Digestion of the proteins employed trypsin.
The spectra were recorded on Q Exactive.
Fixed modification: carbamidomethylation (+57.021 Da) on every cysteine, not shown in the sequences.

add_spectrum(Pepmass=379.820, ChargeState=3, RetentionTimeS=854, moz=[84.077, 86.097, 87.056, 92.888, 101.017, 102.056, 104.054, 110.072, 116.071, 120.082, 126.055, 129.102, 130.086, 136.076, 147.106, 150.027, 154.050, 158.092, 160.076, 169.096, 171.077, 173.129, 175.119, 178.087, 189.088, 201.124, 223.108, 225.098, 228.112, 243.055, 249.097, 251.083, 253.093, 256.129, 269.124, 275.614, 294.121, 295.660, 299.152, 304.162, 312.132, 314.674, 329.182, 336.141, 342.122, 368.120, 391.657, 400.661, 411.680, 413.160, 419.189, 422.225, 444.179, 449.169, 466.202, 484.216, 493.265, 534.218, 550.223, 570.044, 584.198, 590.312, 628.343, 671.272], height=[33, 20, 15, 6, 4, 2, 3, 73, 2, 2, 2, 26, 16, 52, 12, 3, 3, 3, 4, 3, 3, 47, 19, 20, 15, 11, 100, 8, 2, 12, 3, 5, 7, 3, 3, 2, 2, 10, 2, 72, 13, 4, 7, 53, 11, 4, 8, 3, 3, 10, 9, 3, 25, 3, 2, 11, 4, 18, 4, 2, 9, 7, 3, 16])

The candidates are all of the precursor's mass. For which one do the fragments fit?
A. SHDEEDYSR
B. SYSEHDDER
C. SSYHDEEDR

Option B.

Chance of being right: 0.99
Explained peaks: 102.056 = immonium E, 110.072 = immonium H, 136.076 = immonium Y, 158.092 = y1-17, 175.119 = y1, 223.108 = a2, 225.098 = internal HD-28, 253.093 = internal HD, 304.162 = y2, 336.141 = y5^2, 368.120 = internal HDD, 391.657 = y6-18^2, 400.661 = y6^2, 419.189 = y3, 444.179 = y7^2, 449.169 = b4-18, 534.218 = y4, 671.272 = y5